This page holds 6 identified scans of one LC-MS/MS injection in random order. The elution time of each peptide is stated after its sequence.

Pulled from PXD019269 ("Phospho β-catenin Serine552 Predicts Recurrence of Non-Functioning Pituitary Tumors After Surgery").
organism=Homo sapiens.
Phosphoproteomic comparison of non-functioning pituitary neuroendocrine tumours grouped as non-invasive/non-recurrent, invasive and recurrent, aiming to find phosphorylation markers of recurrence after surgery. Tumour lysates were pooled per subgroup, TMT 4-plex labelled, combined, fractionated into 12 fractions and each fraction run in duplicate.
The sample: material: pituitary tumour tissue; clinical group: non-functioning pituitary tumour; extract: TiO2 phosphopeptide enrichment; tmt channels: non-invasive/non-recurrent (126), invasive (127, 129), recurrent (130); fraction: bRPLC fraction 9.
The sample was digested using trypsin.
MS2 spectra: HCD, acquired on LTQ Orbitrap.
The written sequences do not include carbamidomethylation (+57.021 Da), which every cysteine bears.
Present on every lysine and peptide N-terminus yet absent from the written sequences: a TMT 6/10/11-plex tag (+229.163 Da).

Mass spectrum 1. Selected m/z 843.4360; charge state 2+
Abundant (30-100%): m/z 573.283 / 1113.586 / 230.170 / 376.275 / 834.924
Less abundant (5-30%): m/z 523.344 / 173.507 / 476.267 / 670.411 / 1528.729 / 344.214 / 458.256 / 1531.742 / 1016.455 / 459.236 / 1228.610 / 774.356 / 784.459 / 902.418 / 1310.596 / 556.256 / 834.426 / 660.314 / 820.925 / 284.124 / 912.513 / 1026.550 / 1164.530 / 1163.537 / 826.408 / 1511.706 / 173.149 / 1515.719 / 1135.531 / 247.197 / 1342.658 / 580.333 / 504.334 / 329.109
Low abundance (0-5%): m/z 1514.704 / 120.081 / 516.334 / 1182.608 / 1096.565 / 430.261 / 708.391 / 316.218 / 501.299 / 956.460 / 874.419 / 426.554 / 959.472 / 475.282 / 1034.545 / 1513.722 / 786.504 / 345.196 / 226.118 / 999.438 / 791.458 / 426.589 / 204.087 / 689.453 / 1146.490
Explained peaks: {"y1": 376.275, "y2": 523.344, "y3": 670.411, "y4": 784.459, "y5": 912.513, "y6": 1026.550, "y7": 1113.586, "y8": 1228.610, "y9": 1342.658, "b1": 344.214, "b2": 458.256, "b3": 573.283, "b4": 660.314, "b5": 774.356, "b6": 902.418, "b7": 1016.455, "b8": 1163.537, "b9": 1310.596, "y7-NH3": 1096.565, "b3-NH3": 556.256, "b7-NH3": 999.438, "b8-NH3": 1146.490, "a1": 316.218, "a2": 430.261, "a6": 874.419, "a8": 1135.531, "prec-H2O²⁺": 834.426, "prec-NH3²⁺": 834.924, "Imm-F": 120.081, "intact tag": 230.170, "b8 M+1": 1164.530}
Top candidate: NNN(+0.98)SNQNFFK (99%)
tR = 39.8 min

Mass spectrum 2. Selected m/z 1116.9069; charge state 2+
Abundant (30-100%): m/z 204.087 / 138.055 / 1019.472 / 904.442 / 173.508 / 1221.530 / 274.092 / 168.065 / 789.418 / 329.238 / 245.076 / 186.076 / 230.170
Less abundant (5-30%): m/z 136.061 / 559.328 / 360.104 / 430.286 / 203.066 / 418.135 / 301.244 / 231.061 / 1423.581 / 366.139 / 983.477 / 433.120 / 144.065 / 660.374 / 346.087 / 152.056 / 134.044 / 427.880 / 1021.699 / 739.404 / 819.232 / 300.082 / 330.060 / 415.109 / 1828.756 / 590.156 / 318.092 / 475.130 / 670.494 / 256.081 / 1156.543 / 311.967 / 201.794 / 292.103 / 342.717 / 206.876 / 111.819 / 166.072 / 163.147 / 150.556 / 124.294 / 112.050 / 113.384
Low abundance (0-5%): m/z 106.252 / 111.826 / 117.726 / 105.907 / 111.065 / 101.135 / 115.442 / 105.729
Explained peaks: {"y1": 134.044, "b1": 329.238, "b2": 430.286, "b3": 559.328, "b4": 660.374, "b5": 789.418, "b6": 904.442, "b7": 1019.472, "b9": 1221.530, "b11": 1423.581, "y2-H2O": 231.061, "y3-H2O": 360.104, "y4-H2O": 475.130, "y5-H2O": 590.156, "a1": 301.244, "int DDS-H2O": 300.082, "int DDS": 318.092, "int DDD": 346.087, "int DDSD": 433.120, "intact tag": 230.170}
Top candidate: VTETEDDSDSDSDDDEDD (99%)
tR = 24.0 min

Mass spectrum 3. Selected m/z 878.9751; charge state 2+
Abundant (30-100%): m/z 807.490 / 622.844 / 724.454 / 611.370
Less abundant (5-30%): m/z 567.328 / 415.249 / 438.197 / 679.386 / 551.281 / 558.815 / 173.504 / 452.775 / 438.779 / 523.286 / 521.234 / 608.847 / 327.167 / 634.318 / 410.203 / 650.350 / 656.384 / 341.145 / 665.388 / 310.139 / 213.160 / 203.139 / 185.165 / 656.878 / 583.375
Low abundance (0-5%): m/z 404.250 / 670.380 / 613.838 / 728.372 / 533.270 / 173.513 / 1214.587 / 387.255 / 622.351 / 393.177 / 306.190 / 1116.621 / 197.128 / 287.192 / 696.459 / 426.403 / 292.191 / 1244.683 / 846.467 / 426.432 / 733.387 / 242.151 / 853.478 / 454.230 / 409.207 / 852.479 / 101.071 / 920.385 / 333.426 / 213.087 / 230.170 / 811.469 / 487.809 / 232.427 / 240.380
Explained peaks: {"y2": 203.139, "y8": 852.479, "b1": 287.192, "b2": 415.249, "b4": 611.370, "b5": 724.454, "b6-H3PO4": 807.490, "b9-H3PO4": 1116.621, "b10-H3PO4": 1244.683, "a2": 387.255, "a4": 583.375, "a5": 696.459, "int PPD": 310.139, "int PDQ": 341.145, "int PPDQ": 438.197, "int PDQL": 454.230, "int PPDQL": 551.281, "int PPDQLV": 650.350, "Imm-Q": 101.071, "intact tag": 230.170, "y8 M+1": 853.478}
Top candidate: GQPVLT(+79.97)PPDQLVIA (99%)
tR = 65.3 min

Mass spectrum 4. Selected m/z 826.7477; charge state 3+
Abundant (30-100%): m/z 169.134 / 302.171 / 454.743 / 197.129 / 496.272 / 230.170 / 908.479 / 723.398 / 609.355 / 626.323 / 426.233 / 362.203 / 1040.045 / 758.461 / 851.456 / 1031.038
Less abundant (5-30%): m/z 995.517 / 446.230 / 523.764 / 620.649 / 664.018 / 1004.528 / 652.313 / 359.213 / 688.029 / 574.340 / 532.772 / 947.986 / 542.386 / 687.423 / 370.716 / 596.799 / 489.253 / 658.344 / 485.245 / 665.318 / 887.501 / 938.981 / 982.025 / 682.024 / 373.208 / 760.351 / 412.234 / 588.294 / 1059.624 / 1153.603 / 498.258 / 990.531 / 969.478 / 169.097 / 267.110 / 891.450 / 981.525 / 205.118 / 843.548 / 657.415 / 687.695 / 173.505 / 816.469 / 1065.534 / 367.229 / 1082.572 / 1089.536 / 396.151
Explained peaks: {"y2": 205.118, "y3": 302.171, "y4": 373.208, "y6": 843.548, "y8": 1059.624, "b1": 359.213, "b2": 496.272, "b3": 609.355, "b4": 723.398, "b4²⁺": 362.203, "b5": 851.456, "b5²⁺": 426.233, "b6": 908.479, "b6²⁺": 454.743, "b7": 995.517, "b7²⁺": 498.258, "b6-NH3": 891.450, "b6-NH3²⁺": 446.230, "b7-H2O²⁺": 489.253, "b8-H3PO4²⁺": 532.772, "b9-H3PO4²⁺": 596.799, "b13-H3PO4²⁺": 947.986, "b14-H3PO4²⁺": 1004.528, "b15-H3PO4²⁺": 1040.045, "int AP": 169.097, "int PV-CO": 169.134, "int PV": 197.129, "int KLA": 542.386, "int TDK": 574.340, "int DKLA": 657.415, "int TDKL": 687.423, "intact tag": 230.170}
Top candidate: EHLNQGSS(+79.97)QETDKLAPVS (90%); or EHLNQGS(+79.97)SQETDKLAPVS (5%)
tR = 37.2 min

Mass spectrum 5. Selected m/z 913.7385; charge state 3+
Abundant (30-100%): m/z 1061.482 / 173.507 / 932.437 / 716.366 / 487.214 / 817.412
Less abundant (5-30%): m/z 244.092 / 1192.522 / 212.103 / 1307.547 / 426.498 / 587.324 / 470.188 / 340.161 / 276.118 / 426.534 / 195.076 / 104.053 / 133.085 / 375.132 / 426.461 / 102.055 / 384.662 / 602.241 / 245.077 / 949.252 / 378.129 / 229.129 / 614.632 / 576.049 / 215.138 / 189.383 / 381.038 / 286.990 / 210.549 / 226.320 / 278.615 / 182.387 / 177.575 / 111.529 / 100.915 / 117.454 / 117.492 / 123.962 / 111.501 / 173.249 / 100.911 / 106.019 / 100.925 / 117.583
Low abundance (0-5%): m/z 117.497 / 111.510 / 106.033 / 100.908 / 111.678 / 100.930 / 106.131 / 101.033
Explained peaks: {"y2": 276.118, "y4": 487.214, "y5": 602.241, "b3": 587.324, "b4": 716.366, "b5": 817.412, "b6": 932.437, "b7": 1061.482, "b8": 1192.522, "b9": 1307.547, "y4-NH3": 470.188, "int PN": 212.103, "int DQ": 244.092, "int DE": 245.077, "int PNQ": 340.161, "int MDQ": 375.132, "int DFD": 378.129, "Imm-E": 102.055, "Imm-M": 104.053}
Top candidate: EVEETDEMDQVELVDFDPNQE (99%)
tR = 64.8 min

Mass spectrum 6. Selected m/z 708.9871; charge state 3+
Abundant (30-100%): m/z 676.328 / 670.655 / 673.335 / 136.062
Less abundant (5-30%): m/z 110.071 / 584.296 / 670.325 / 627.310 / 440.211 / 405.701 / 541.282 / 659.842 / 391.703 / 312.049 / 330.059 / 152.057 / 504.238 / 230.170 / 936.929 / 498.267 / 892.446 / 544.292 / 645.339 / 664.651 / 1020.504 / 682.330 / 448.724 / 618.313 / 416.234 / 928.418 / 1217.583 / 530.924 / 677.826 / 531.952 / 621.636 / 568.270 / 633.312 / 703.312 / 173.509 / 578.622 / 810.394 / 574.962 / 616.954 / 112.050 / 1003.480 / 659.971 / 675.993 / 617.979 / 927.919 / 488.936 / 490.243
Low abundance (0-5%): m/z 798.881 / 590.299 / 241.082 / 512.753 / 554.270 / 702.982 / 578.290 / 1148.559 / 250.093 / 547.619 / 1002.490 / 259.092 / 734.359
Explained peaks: {"y5": 892.446, "y6": 1020.504, "y7": 1148.559, "b2": 416.234, "b3": 544.292, "b4": 673.335, "b5": 810.394, "b5²⁺": 405.701, "y2-H2O": 259.092, "y6-H2O": 1002.490, "y6-NH3": 1003.480, "y8-H3PO4": 1217.583, "y9-H3PO4²⁺": 677.826, "b6-H3PO4²⁺": 440.211, "b7-H3PO4²⁺": 504.238, "b8-H3PO4²⁺": 568.270, "a4": 645.339, "prec-H3PO4³⁺": 676.328, "prec-H2O³⁺": 702.982, "prec-NH3³⁺": 703.312, "Imm-H": 110.071, "intact tag": 230.170}
Top candidate: GEQEHS(+79.97)QQKEEEE (99%)
tR = 15.9 min